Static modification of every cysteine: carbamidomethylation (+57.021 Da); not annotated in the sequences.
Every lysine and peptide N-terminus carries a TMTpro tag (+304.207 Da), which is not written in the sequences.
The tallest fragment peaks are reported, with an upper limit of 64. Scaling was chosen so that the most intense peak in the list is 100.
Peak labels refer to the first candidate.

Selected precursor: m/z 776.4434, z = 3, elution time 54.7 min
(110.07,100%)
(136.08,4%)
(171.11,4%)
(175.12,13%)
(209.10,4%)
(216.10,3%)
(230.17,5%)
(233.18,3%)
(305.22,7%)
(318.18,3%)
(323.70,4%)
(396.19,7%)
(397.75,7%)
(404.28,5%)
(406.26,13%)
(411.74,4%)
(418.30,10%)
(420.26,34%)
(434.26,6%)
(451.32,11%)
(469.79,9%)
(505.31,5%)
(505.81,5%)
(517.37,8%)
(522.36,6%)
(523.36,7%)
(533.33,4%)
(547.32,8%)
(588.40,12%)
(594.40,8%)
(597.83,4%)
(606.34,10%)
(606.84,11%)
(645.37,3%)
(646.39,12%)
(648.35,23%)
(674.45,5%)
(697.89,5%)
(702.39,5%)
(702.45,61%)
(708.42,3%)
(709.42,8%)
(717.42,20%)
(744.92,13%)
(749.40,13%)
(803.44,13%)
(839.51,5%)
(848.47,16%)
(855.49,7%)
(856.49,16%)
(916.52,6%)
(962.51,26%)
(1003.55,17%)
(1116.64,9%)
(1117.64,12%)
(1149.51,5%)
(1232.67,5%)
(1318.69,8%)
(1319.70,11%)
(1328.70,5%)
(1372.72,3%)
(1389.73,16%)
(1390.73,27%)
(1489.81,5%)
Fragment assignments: {"y1": 175.12, "y6": 645.37, "y7": 702.39, "y8": 803.44, "y9": 916.52, "y10": 1003.55, "y11": 1116.64, "y13": 1318.69, "y14": 1389.73, "b1": 418.30, "b2": 517.37, "b3": 588.40, "b4": 702.45, "b5": 839.51, "b5^2+": 420.26, "b6^2+": 469.79, "b7^2+": 505.31, "b9^2+": 606.34, "y14-17": 1372.72, "b5-17^2+": 411.74, "b9-17^2+": 597.83, "b11-17^2+": 697.89, "a4": 674.45, "internal VA": 171.11, "internal TGG": 216.10, "H immonium": 110.07, "tag ion": 305.22, "b7^2+ isotope": 505.81, "b9^2+ isotope": 606.84, "y11 isotope": 1117.64, "y13 isotope": 1319.70}
Best hit: LVANHVASDISLTGGSVVQR, fairly confident
Modifications: only the fixed ones
Molecular formula: C94[13C]7H172N28[15N]2O32
Calculated monoisotopic mass: 2326.2929 Da
Error: +6.6 ppm
Bond coverage: 14 of 19
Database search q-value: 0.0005
Observed mass: 2326.308 Da

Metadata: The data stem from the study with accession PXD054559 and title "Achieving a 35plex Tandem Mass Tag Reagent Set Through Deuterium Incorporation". The sample was taken from Homo sapiens. The protease here was trypsin. The fragmentation method was HCD.